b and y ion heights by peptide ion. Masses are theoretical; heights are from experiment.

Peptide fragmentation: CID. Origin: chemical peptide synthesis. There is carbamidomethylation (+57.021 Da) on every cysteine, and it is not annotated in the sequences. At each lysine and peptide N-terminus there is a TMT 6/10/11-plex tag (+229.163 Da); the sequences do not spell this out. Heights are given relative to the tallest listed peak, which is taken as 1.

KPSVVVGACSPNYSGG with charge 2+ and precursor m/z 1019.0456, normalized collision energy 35
383.156:0.01 "y4"
587.428:0.49 "b1"
594.252:0.31 "y6"
598.892:0.06 "b8(2+)"
678.907:0.14 "b9(2+)"
681.284:0.12 "y7"
684.481:0.01 "b2"
722.423:0.23 "b10(2+)"
771.513:0.03 "b3"
827.971:0.24 "b12(2+)"
841.315:0.07 "y8"
870.581:0.17 "b4"
909.503:1.00 "b13(2+)"
912.352:0.06 "y9"
953.019:0.72 "b14(2+)"
969.373:0.54 "y10"
981.530:0.21 "b15(2+)"
1068.442:0.61 "y11"
1125.740:0.10 "b7"
1167.510:0.06 "y12"
1196.777:0.25 "b8"
1266.578:0.06 "y13"
1353.610:0.01 "y14"
1356.807:0.21 "b9"
1443.839:0.45 "b10"
1450.663:0.25 "y15"
1654.935:0.01 "b12"

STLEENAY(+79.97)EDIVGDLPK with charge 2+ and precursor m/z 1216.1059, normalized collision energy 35
376.276:0.46 "y1"
418.250:0.05 "b2"
473.328:0.80 "y2"
531.334:0.12 "b3"
543.324:0.03 "y8(2+)"
586.413:1.00 "y3"
660.377:0.20 "b4"
701.440:0.15 "y4"
729.360:0.03 "y10(2+)"
758.461:0.43 "y5"
764.879:0.03 "y11(2+)"
789.419:0.20 "b5"
821.900:0.02 "y12(2+)"
857.529:0.24 "y6"
886.421:0.07 "y13(2+)"
903.462:0.22 "b6"
950.943:0.02 "y14(2+)"
970.613:0.43 "y7"
974.499:0.25 "b7"
1007.485:0.09 "y15(2+)"
1058.008:0.08 "y16(2+)"
1085.640:0.23 "y8"
1346.571:0.10 "b9"
1457.713:0.07 "y10"
1461.598:0.30 "b10"
1528.750:0.05 "y11"
1574.682:0.13 "b11"
1642.793:0.07 "y12"
1673.751:0.17 "b12"
1730.772:0.06 "b13"
1771.835:0.06 "y13"
1845.799:0.27 "b14"
1900.878:0.01 "y14"
1958.883:0.09 "b15"

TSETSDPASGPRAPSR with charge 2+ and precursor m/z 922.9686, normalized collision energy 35
430.241:0.01 "y4"
498.273:0.04 "y10(2+)"
547.292:0.03 "b3"
740.416:0.01 "y7"
827.448:0.01 "y8"
835.913:0.02 "b15(2+)"
850.399:1.00 "b6"
995.538:0.76 "y10"
1298.645:0.02 "y13"
1415.696:0.01 "b12"

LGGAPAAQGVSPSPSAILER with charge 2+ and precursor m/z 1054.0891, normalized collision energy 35
343.254:0.10 "b1"
400.276:0.15 "b2"
417.246:0.05 "y3"
457.297:0.33 "b3"
528.334:0.65 "b4"
530.330:0.04 "y4"
601.367:0.04 "y5"
625.387:0.05 "b5"
688.399:0.02 "y6"
696.424:0.23 "b6"
767.461:0.25 "b7"
785.452:0.23 "y7"
790.426:0.04 "y16(2+)"
825.944:0.01 "y17(2+)"
854.455:0.02 "y18(2+)"
872.484:0.06 "y8"
882.966:0.03 "y19(2+)"
895.520:0.32 "b8"
952.541:0.38 "b9"
969.536:0.51 "y9"
1056.568:0.05 "y10"
1138.642:0.39 "b11"
1155.637:0.09 "y11"
1212.658:0.41 "y12"
1322.727:0.20 "b13"
1340.717:0.15 "y13"
1411.754:0.20 "y14"
1482.791:0.06 "y15"
1506.811:0.03 "b15"
1577.849:0.04 "b16"
1579.844:1.00 "y16"
1650.881:0.08 "y17"
1690.932:0.07 "b17"
1707.902:0.10 "y18"
1764.924:0.29 "y19"
1804.017:0.02 "b18"
1933.059:0.13 "b19"